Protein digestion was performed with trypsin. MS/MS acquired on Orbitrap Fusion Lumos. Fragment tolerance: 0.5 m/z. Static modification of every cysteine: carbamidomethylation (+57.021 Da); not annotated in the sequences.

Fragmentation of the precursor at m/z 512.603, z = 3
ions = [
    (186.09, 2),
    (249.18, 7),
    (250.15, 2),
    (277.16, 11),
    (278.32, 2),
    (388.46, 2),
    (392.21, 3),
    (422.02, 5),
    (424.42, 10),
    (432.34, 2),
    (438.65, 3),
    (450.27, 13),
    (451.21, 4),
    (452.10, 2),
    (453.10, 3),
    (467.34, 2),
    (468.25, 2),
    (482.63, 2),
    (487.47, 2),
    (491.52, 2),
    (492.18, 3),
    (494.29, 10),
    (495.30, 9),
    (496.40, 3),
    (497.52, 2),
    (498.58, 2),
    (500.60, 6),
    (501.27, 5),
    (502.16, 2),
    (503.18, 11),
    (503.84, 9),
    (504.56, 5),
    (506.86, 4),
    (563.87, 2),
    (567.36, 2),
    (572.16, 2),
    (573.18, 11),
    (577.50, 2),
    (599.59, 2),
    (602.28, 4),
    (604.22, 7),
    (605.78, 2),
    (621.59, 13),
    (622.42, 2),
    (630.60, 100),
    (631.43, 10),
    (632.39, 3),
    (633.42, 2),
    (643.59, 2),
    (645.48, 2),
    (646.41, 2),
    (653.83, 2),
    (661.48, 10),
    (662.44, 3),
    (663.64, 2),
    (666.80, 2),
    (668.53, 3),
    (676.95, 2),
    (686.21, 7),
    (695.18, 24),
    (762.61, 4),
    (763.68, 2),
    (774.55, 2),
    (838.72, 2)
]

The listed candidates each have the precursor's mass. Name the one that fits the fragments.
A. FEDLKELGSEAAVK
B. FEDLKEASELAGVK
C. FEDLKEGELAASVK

FEDLKELGSEAAVK, option A. b and y ions with a match: 14 for A, 11 for B and 11 for C.

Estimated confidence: confident
Annotation: 630.60 is y(12)++ | 695.18 is y(13)++ | 621.59 is y(12)-H2O++ | 573.18 is y(11)++ | 277.16 is b(2) | 661.48 is y(7) | 249.18 is a(2) | 762.61 is b(6) | 662.44 is y(7) isotope | 392.21 is b(3) | 763.68 is b(6) isotope